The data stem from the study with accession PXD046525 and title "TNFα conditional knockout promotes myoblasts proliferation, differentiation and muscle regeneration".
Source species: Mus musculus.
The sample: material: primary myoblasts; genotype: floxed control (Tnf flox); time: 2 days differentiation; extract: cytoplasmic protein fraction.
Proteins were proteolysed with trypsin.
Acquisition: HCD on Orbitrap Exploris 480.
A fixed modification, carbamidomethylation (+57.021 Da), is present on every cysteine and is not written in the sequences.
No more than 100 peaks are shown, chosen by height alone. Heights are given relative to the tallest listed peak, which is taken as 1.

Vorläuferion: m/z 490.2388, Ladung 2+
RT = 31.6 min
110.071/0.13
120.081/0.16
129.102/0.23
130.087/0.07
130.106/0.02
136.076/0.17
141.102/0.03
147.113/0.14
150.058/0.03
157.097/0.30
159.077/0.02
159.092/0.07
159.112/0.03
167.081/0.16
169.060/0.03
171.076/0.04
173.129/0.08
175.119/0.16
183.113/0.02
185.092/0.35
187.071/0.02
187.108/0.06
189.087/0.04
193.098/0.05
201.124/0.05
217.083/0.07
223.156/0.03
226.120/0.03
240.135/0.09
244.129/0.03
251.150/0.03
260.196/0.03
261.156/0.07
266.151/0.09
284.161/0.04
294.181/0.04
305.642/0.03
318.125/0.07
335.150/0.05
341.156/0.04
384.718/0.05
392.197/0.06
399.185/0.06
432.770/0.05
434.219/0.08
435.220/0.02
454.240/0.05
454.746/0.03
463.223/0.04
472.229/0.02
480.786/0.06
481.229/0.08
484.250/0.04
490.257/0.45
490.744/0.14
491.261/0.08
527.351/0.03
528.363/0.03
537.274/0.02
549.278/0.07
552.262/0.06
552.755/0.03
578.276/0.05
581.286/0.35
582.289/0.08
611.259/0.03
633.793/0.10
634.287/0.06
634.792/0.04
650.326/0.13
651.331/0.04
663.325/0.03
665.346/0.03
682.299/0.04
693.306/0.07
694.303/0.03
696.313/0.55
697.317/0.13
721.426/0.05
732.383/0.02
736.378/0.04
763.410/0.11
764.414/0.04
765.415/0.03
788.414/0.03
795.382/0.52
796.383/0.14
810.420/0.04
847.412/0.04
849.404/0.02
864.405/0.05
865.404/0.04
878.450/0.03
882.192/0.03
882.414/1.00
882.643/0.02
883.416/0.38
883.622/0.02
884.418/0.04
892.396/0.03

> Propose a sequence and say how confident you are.
#1 PSVDFVCR	secure

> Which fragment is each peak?
- imm. F, 120.081
- a2, 157.097
- int(SV-CO), 159.112
- b2-H2O, 167.081
- y1, 175.119
- b2, 185.092
- int(SV), 187.108
- b3-H2O, 266.151
- b3, 284.161
- y2-NH3, 318.125
- y2, 335.150
- b4, 399.185
- y3, 434.219
- y3 13C, 435.220
- prec-H2O^2, 481.229
- y4, 581.286
- y4 13C, 582.289
- y5, 696.313
- y5 13C, 697.317
- y6, 795.382
- y6 13C, 796.383
- y7-H2O, 864.405
- y7-H2O 13C, 865.404
- y7, 882.414
- y7 13C, 883.416
- y7 13C2, 884.418